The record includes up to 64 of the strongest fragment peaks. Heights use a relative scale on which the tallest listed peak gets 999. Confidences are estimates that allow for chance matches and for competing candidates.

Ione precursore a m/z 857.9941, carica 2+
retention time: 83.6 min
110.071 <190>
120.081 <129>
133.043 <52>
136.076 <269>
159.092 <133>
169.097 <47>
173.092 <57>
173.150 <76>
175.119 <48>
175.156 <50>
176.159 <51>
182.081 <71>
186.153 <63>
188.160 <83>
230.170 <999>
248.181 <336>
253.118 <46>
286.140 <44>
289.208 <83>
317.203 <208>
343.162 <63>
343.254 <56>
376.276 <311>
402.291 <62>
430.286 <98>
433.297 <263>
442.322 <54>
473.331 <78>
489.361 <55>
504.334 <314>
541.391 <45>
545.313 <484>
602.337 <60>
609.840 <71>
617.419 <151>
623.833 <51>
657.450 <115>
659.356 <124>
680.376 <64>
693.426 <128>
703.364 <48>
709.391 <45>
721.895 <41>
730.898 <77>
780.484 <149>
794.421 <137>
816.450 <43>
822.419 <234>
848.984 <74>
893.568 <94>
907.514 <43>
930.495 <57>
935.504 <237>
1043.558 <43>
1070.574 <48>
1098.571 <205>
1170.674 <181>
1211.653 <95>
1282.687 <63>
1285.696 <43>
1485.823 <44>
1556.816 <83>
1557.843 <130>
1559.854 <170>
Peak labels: [(376.28, "y1"), (433.30, "y2"), (504.33, "y3"), (617.42, "y4"), (780.48, "y5"), (893.57, "y6"), (1170.67, "y9"), (1285.70, "y10"), (317.20, "b1"), (430.29, "b2"), (545.31, "b3"), (602.34, "b4"), (659.36, "b5"), (822.42, "b6"), (935.50, "b7"), (1098.57, "b8"), (1211.65, "b9"), (1282.69, "b10"), (289.21, "a1"), (402.29, "a2"), (794.42, "a6"), (907.51, "a7"), (1070.57, "a8"), (848.98, "prec-H2O^2"), (286.14, "int. LDG"), (343.16, "int. LDGG"), (136.08, "imm Y"), (230.17, "intact tag")]
Top candidate: (+229.16)-SLDGGYLYIAGK(+229.16)
Match probability: 99%
Theoretical neutral mass: 1713.9707 Da; Matched intensity: 64%; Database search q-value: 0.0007; Protein: Serotransferrin (TF, Q29443); Taxon: Bos taurus; Peptide ends: one end was not made by the enzyme; Residues the ladder does not order: none

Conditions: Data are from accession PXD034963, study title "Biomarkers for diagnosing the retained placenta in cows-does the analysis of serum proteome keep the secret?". Sample from Bos taurus. Digestion was done with trypsin. The measurements were made on Q Exactive.